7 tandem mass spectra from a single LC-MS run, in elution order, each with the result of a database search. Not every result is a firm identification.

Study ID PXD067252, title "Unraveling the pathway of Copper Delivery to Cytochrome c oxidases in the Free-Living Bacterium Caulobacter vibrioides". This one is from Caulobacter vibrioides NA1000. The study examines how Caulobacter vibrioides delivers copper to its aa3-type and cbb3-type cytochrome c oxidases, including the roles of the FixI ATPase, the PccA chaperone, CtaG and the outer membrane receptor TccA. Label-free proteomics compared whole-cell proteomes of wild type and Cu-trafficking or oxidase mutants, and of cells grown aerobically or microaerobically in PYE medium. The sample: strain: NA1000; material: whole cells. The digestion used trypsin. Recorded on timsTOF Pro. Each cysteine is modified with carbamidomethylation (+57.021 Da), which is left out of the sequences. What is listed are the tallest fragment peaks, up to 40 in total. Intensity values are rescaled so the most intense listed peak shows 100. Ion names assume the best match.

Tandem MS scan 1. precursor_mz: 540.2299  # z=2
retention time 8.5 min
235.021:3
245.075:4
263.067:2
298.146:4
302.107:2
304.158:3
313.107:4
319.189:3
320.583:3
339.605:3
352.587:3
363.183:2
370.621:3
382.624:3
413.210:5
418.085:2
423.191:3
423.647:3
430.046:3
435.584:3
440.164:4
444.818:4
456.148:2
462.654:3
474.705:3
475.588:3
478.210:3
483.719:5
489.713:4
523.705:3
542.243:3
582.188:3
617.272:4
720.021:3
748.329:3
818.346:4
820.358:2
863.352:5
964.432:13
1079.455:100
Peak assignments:
* 245.08 = b2
* 363.18 = y3
* 478.21 = y4
* 617.27 = y5-NH3
* 818.35 = y7-NH3
* 964.43 = y8
* 1079.46 = precursor
Peptide: DESNRDGMR
P(correct): 90%
Formula: C39H66N16O18S
Cleavages seen: 4 of 8
Observed mass: 1078.445 Da

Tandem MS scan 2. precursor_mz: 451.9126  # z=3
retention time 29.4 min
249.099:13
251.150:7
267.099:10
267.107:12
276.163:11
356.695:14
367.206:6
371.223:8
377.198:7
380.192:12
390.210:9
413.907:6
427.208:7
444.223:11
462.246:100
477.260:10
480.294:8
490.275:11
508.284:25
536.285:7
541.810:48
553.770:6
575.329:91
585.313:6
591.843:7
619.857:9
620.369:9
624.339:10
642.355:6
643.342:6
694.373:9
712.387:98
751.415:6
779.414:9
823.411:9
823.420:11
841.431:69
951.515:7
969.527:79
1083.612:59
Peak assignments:
* 249.10 = int(EH-H2O)
* 251.15 = int(HL)
* 267.11 = int(EH)
* 276.16 = y2
* 356.70 = y5++
* 380.19 = int(EHL)
* 390.21 = b7++
* 462.25 = y3
* 508.28 = int(LKEH)
* 541.81 = y8++
* 575.33 = y4
* 619.86 = y10++
* 624.34 = b6-H2O
* 642.36 = b6
* 694.37 = y5-H2O
* 712.39 = y5
* 779.41 = b7
* 823.42 = y6-H2O
* 841.43 = y6
* 951.52 = y7-H2O
* 969.53 = y7
Peptide: DGVLKEHLWTR
P(correct): 99%
Formula: C61H96N18O17
Cleavages seen: 8 of 10
Observed mass: 1352.716 Da

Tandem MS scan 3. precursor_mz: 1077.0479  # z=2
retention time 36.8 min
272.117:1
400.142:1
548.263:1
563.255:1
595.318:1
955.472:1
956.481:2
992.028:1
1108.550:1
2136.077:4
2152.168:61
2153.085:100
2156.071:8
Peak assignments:
* 595.32 = y5
* 955.47 = b10
* 2153.09 = precursor
Peptide: LKGQGEAAAEASQAVFDAYVK
P(correct): 60%
Observed mass: 2152.081 Da

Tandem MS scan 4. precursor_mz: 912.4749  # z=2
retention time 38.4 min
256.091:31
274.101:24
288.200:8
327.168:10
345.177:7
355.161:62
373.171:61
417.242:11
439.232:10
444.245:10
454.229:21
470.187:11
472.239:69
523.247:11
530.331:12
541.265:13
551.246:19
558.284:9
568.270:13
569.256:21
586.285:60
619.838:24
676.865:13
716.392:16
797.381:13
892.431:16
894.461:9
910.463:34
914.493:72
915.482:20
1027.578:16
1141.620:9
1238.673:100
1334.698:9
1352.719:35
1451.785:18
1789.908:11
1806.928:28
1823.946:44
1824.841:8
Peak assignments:
* 256.09 = b3-H2O
* 274.10 = b3
* 288.20 = y2
* 345.18 = a4
* 355.16 = b4-H2O
* 373.17 = b4
* 417.24 = y3
* 439.23 = int(NPNL)
* 444.25 = a5
* 454.23 = b5-H2O
* 472.24 = b5
* 530.33 = y4
* 558.28 = a6
* 568.27 = b6-H2O
* 569.26 = b6-NH3
* 586.29 = b6
* 619.84 = y11++
* 676.87 = y12++
* 716.39 = y6
* 797.38 = b8
* 910.46 = b9
* 914.49 = y8
* 1027.58 = y9
* 1141.62 = y10
* 1238.67 = y11
* 1334.70 = y12-H2O
* 1352.72 = y12
* 1451.79 = y13
* 1823.95 = precursor
Peptide: DASVVNPNLPTGEIEIR
P(correct): 99%
Formula: C78H130N22O28
Cleavages seen: 11 of 16
Observed mass: 1822.935 Da

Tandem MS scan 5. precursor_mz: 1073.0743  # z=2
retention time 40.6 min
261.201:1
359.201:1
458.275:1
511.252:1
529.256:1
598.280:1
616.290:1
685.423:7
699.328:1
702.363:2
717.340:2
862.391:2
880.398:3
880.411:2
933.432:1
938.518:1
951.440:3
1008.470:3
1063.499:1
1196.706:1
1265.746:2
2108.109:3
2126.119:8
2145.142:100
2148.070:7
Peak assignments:
* 511.25 = b6-H2O
* 529.26 = b6
* 598.28 = b7-H2O
* 616.29 = b7
* 685.42 = y7
* 699.33 = b8-H2O
* 717.34 = b8
* 862.39 = b9-H2O
* 880.41 = b9
* 933.43 = b10-H2O
* 938.52 = y19++
* 951.44 = b10
* 1008.47 = b11
* 1265.75 = y13
* 2145.14 = precursor
Peptide: APTATSSTYAGPIELPTGAVLK
P(correct): 90%
Formula: C96H157N23O32
Cleavages seen: 8 of 21
Observed mass: 2144.134 Da

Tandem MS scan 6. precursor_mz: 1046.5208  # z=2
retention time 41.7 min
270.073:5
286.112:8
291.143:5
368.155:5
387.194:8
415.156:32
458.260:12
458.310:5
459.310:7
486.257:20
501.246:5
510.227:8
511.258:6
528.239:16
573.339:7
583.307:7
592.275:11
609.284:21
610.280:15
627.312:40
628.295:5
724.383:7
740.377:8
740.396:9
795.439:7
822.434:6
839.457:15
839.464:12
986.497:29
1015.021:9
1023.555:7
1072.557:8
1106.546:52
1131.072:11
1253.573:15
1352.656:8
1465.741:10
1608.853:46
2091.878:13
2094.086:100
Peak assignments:
* 270.07 = b3-NH3
* 415.16 = b4
* 510.23 = b5-H2O
* 528.24 = b5
* 610.28 = b6-NH3
* 627.31 = b6
* 740.40 = b7
* 822.43 = b8-NH3
* 839.46 = y15++
* 839.46 = b8
* 986.50 = b9
* 1106.55 = y10
* 1253.57 = y11
* 1352.66 = y12
* 1465.74 = y13
Peptide: NGDQIVLVM(ox)PSDVTFAVDR
P(correct): 90%
Formula: C90H146N24O31S
Cleavages seen: 6 of 18
Observed mass: 2091.027 Da

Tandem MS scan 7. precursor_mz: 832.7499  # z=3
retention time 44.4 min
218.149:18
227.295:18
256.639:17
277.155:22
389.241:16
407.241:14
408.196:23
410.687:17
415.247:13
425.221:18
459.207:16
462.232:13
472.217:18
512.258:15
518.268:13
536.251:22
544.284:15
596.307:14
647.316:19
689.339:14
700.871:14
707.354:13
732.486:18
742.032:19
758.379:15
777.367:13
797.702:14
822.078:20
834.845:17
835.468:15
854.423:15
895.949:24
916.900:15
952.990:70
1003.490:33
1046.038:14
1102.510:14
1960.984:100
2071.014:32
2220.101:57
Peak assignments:
* 277.16 = b2
* 408.20 = b3
* 512.26 = y4
* 536.25 = b4
* 689.34 = b6-NH3
* 700.87 = y12++
* 758.38 = y13++
* 895.95 = y15++
* 1003.49 = y8
* 1960.98 = y17
* 2071.01 = y18-H2O
* 2220.10 = y19
Peptide: YLMQGLFQDGQIVLTYNHAER
P(correct): 90%
Formula: C112H170N30O33S
Cleavages seen: 8 of 20
Observed mass: 2495.228 Da